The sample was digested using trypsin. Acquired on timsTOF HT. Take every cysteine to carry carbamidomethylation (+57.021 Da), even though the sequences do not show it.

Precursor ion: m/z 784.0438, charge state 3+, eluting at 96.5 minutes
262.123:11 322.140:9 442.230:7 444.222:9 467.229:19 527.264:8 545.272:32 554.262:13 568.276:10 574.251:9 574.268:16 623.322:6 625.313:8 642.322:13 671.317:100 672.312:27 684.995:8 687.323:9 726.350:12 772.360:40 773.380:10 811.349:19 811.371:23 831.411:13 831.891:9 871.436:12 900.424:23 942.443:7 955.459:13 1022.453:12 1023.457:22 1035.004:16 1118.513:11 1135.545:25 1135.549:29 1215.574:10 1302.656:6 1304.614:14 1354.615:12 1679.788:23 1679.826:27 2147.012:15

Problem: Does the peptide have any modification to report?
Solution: None to report.

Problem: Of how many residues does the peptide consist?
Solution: 21 residues.

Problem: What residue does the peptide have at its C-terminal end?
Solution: W, tryptophan.

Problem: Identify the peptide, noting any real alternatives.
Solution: TYGFLNDPNLPAFQTPPSQGW (prob. 99%)

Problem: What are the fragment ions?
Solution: 262.123 = y2, 574.268 = y5, 671.317 = y6, 772.360 = y7, 900.424 = y8, 1118.513 = y10, 1215.574 = y11, 322.140 = b3, 811.371 = b7, 1022.453 = b9, 1135.545 = b10, 1679.788 = b15, 444.222 = int. PAFQ, 467.229 = int. PPSQG, 545.272 = int. PAFQT, 642.322 = int. PAFQTP

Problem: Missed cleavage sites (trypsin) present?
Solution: No missed cleavages.

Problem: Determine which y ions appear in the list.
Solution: y2, y5, y6, y7, y8, y10 and y11.